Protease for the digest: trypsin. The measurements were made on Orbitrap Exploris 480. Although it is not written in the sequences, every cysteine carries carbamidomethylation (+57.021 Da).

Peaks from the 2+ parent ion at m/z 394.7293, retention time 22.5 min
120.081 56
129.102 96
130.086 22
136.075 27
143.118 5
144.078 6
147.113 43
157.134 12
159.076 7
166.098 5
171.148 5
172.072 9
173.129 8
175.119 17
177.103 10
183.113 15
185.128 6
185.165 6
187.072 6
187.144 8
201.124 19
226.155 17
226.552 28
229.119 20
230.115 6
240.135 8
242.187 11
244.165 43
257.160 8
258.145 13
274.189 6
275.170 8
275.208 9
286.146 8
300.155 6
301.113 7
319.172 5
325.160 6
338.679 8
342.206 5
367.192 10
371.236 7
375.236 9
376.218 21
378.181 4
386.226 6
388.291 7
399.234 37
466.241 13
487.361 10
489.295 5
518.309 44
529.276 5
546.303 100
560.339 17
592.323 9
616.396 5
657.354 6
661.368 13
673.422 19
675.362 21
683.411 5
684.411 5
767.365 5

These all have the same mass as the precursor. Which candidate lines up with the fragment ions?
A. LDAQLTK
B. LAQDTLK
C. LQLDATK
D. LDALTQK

D, i.e. LDALTQK. The b and y ions that match come to 6 for A, 3 for B, 2 for C and 8 for D.

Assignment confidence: 99%
Peak identities: 129.102 y(1)-H2O; 147.113 y(1); 130.086 y(1)-NH3; 376.218 y(3); 675.362 y(6); 229.119 b(2); 201.124 a(2); 560.339 y(5); 258.145 y(2)-NH3; 275.170 y(2); 257.160 y(2)-H2O; 300.155 b(3); 657.354 y(6)-H2O; 489.295 y(4)